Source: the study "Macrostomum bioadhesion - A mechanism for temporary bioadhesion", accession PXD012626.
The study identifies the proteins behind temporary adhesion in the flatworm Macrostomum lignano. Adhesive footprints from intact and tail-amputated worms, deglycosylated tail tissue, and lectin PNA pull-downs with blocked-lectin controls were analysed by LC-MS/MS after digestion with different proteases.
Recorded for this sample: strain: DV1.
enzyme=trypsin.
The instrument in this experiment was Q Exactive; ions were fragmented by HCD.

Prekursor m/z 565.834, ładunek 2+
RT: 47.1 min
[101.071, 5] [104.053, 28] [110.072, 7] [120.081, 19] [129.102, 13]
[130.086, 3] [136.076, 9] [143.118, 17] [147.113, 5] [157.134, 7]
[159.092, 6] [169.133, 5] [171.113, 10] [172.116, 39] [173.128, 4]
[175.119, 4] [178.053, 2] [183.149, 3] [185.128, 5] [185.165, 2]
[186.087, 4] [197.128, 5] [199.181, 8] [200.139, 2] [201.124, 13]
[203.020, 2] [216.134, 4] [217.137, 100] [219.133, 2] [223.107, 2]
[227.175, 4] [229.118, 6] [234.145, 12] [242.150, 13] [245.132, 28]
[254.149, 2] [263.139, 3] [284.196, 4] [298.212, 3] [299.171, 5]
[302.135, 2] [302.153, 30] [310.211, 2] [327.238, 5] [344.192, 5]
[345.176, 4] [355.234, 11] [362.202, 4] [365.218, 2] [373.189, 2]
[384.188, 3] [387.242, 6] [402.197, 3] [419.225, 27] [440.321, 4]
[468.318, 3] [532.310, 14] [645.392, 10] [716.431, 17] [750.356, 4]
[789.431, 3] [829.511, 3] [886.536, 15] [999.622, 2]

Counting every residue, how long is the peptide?
Residue count: 11.

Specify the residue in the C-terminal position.
Lysine (K).

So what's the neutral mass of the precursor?
In daltons, 1129.653, from (m/z − 1.00728) × 2.

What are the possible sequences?
#1 MLGIALLGQSK, probability 99%

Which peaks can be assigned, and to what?
101.071,immonium Q
104.053,immonium M
129.102,y1-18
130.086,y1-17
143.118,int. LG-28
147.113,y1
157.134,int. IA-28
171.113,int. LG
185.128,int. IA
186.087,int. GQ
199.181,int. LL-28
216.134,y2-18
217.137,a2
227.175,int. LL
234.145,y2
242.150,int. GIA
245.132,b2
284.196,int. LGI
298.212,int. IAL
299.171,int. LGQ
302.153,b3
344.192,y3-18
345.176,y3-17
355.234,int. LGIA
362.202,y3
402.197,y4-17
419.225,y4
532.310,y5
645.392,y6
716.431,y7
829.511,y8
886.536,y9
999.622,y10

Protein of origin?
G_PROTEIN_RECEP_F1_2 domain-containing protein (A0A1I8ISF1), residues 115 to 125 (shared; other genes: 5).

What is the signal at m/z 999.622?
m/z 999.622 is labelled y10, which refers to the last 10 residues (LGIALLGQSK), charge 1+.